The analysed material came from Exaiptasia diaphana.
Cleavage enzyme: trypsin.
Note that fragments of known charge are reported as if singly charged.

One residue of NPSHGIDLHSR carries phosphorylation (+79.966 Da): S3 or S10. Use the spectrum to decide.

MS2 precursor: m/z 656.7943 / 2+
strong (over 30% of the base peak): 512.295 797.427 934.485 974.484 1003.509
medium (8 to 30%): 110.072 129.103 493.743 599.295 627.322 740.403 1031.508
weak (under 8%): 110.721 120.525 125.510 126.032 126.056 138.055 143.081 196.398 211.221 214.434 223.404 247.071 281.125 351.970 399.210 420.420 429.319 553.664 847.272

The peptide is NPS[+79.9663]HGIDLHSR, with the modification on S3. The modification must be on S3, not on S10, to fit y4 at 512.295, y7 at 797.427 and y8 at 934.485.

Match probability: 99%
Labelled peaks: 110.072 = Imm-H, 281.125 = b3-H3PO4, 399.210 = y3, 512.295 = y4, 627.322 = y5, 740.403 = y6, 797.427 = y7, 934.485 = y8, 1003.509 = y9-H3PO4